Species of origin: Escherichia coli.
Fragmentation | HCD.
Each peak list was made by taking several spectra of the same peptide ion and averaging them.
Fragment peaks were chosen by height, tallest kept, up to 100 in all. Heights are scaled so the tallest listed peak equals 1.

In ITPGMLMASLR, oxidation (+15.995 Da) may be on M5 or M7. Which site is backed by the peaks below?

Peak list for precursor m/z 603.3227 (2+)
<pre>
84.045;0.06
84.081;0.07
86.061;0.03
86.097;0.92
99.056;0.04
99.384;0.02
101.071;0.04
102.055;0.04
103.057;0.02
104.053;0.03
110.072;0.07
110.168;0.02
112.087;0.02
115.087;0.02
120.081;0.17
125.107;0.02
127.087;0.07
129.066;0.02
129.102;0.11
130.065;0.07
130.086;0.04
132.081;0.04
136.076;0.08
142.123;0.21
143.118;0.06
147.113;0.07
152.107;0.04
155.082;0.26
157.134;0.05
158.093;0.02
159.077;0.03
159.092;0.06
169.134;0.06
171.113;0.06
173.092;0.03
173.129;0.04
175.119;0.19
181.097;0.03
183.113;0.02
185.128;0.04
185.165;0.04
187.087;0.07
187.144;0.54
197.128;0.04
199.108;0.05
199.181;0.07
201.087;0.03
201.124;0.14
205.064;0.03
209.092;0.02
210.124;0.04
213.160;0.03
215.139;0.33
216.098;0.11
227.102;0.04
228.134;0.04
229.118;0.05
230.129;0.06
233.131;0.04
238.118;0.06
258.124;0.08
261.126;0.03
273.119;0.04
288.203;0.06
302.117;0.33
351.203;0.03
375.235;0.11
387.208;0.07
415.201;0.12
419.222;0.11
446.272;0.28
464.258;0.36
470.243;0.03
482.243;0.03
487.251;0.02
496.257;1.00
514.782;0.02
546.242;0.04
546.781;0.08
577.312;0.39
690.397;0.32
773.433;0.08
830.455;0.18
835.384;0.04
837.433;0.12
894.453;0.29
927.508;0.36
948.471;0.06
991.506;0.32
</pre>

Site assignment: M5 (ITPGM(ox)LMASLR). What is seen for y5 at 577.312 and y6 at 690.397 fits M5 and does not fit M7.

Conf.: near certain, 99%
Ion assignments: 86.10 = Imm-L/I | 104.05 = Imm-M | 112.09 = Imm-R-NH3 | 127.09 = PG-CO internal | 155.08 = PG internal | 158.09 = y1-NH3 | 159.08 = AS internal | 171.11 = TP-CO internal | 173.13 = SL-CO internal | 175.12 = y1 | 181.10 = TP-H2O internal | 183.11 = SL-H2O internal | 187.14 = a2 | 197.13 = b2-H2O | 199.11 = TP internal | 201.12 = SL internal | 205.06 = GM(ox) internal | 215.14 = b2 | 233.13 = M(ox)L-CO internal | 261.13 = M(ox)L internal | 288.20 = y2 | 302.12 = PGM(ox) internal | 351.20 = b4-H2O | 375.24 = y3 | 415.20 = PGM(ox)L internal | 419.22 = y7^2 | 446.27 = y4 | 464.26 = y9-CH4SO^2 | 487.25 = y9-H2O^2 | 496.26 = y9^2 | 514.78 = y10-CH4SO^2 | 546.24 = PGM(ox)LM internal | 546.78 = y10^2 | 577.31 = y5 | 690.40 = y6 | 773.43 = y7-CH4SO | 830.46 = y8-CH4SO | 837.43 = y7 | 894.45 = y8 | 927.51 = y9-CH4SO | 991.51 = y9